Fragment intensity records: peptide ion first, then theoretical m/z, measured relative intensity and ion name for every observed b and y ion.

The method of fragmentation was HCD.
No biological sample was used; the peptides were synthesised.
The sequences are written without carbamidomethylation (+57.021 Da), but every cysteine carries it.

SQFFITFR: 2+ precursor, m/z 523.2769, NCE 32
(175.119 6) (y1)
(216.098 65) (b2)
(322.187 5) (y2)
(363.166 12) (b3)
(423.235 19) (y3)
(510.235 1) (b4)
(536.319 27) (y4)
(683.388 48) (y5)
(830.456 100) (y6)

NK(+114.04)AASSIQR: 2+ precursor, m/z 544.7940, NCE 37
(175.119 15) (y1)
(303.178 6) (y2)
(357.188 14) (b2)
(428.225 6) (b3)
(487.773 6) (y8 2+)
(503.294 8) (y4)
(590.326 23) (y5)
(661.363 50) (y6)
(732.400 100) (y7)
(974.538 5) (y8)

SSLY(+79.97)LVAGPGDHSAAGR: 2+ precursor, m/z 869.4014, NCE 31
(175.119 3) (y1)
(232.140 7) (y2)
(288.155 8) (b3)
(303.178 5) (y3)
(374.215 4) (y4)
(434.207 2) (y9 2+)
(461.247 7) (y5)
(462.718 5) (y10 2+)
(498.236 6) (y11 2+)
(531.185 45) (b4)
(547.771 3) (y12 2+)
(598.306 31) (y6)
(604.313 5) (y13 2+)
(644.269 26) (b5)
(713.333 3) (y7)
(725.827 6) (y14 2+)
(743.338 12) (b6)
(770.354 3) (y8)
(782.369 5) (y15 2+)
(814.375 5) (b7)
(867.407 41) (y9)
(871.396 2) (b8)
(924.428 97) (y10)
(995.465 100) (y11)
(1094.534 38) (y12)
(1207.618 16) (y13)
(1450.647 3) (y14)

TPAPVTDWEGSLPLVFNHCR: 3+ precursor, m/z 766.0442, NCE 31
(175.119 6) (y1)
(199.108 15) (b2)
(270.145 14) (b3)
(335.150 2) (y2)
(367.164 1) (y5 2+)
(416.698 6) (y6 2+)
(466.266 6) (b5)
(472.209 5) (y3)
(473.240 5) (y7 2+)
(521.766 49) (y8 2+)
(567.314 3) (b6)
(578.308 5) (y9 2+)
(586.251 13) (y4)
(650.335 5) (y11 2+)
(682.341 8) (b7)
(733.320 35) (y5)
(807.896 6) (y13 2+)
(832.388 26) (y6)
(865.409 2) (y14 2+)
(868.420 11) (b8)
(915.933 14) (y15 2+)
(945.472 15) (y7)
(965.467 2) (y16 2+)
(997.463 6) (b9)
(1013.994 19) (y17 2+)
(1042.525 100) (y8)
(1049.512 6) (y18 2+)
(1054.484 5) (b10)
(1141.516 8) (b11)
(1155.609 7) (y9)
(1242.641 2) (y10)
(1254.600 7) (b12)
(1299.663 10) (y11)
(1428.705 2) (y12)

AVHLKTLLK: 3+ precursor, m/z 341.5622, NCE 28
(147.113 70) (y1)
(171.113 15) (b2)
(187.144 19) (y3 2+)
(237.668 3) (y4 2+)
(260.197 55) (y2)
(275.179 2) (b5 2+)
(301.715 3) (y5 2+)
(308.172 45) (b3)
(325.703 3) (b6 2+)
(358.257 6) (y6 2+)
(373.281 31) (y3)
(382.245 2) (b7 2+)
(421.256 14) (b4)
(426.787 100) (y7 2+)
(474.329 29) (y4)
(476.321 26) (y8 2+)
(549.351 8) (b5)
(602.424 26) (y5)
(650.398 3) (b6)
(715.508 34) (y6)
(763.482 3) (b7)

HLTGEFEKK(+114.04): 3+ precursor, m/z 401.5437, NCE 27
(131.081 2) (y1 2+)
(251.150 70) (b2)
(261.156 4) (y1)
(269.635 3) (b5 2+)
(333.184 3) (y4 2+)
(352.198 13) (b3)
(389.251 6) (y2)
(409.219 56) (b4)
(476.740 12) (y7 2+)
(518.293 9) (y3)
(538.262 100) (b5)
(665.362 8) (y4)
(685.330 17) (b6)
(794.404 9) (y5)
(814.373 21) (b7)
(942.468 6) (b8)

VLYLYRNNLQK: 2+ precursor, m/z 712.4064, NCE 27
(147.113 58) (y1)
(213.160 74) (b2)
(275.171 38) (y2)
(376.223 53) (b3)
(606.330 100) (y9 2+)
(662.872 45) (y10 2+)
(772.442 17) (y6)
(935.506 68) (y7)
(1036.557 28) (b8)
(1048.590 42) (y8)
(1149.641 99) (b9)
(1211.653 95) (y9)
(1277.700 81) (b10)

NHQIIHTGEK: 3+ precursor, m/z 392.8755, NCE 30
(147.113 77) (y1)
(252.109 80) (b2)
(286.145 21) (y5 2+)
(333.177 41) (y3)
(372.201 18) (b6 2+)
(380.168 57) (b3)
(434.225 100) (y4)
(493.252 51) (b4)
(571.283 54) (y5)
(606.336 36) (b5)
(684.367 15) (y6)

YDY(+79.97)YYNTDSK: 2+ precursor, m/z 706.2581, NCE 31
(147.113 16) (y1)
(234.145 50) (y2)
(279.098 55) (b2)
(349.172 18) (y3)
(450.219 33) (y4)
(522.127 100) (b3)
(564.262 48) (y5)
(624.726 3) (y9 2+)
(685.191 21) (b4)
(727.326 64) (y6)
(848.254 5) (b5)
(890.389 56) (y7)
(1133.419 55) (y8)
(1248.446 46) (y9)

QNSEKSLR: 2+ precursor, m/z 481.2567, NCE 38
(175.119 78) (y1)
(243.109 5) (b2)
(288.203 18) (y2)
(360.206 15) (y6 2+)
(375.235 100) (y3)
(417.227 12) (y7 2+)
(503.330 73) (y4)
(632.373 29) (y5)
(719.405 78) (y6)
(833.448 26) (y7)

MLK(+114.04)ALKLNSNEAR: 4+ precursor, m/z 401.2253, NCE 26
(175.119 29) (y1)
(188.103 1) (y3 2+)
(244.138 19) (b3 2+)
(245.132 35) (b2)
(246.156 87) (y2)
(279.657 1) (b4 2+)
(288.640 4) (y5 2+)
(375.199 100) (y3)
(402.204 3) (y7 2+)
(409.901 9) (b10 3+)
(453.256 49) (y11 3+)
(456.789 6) (b7 2+)
(466.251 36) (y8 2+)
(487.270 14) (b3)
(489.242 32) (y4)
(490.951 55) (y12 3+)
(513.810 9) (b8 2+)
(522.793 22) (y9 2+)
(557.326 11) (b9 2+)
(558.307 65) (b4)
(576.274 21) (y5)
(671.391 11) (b5)
(679.381 11) (y11 2+)
(690.317 16) (y6)
(799.486 4) (b6)
(803.401 19) (y7)
(912.570 2) (b7)
(931.496 2) (y8)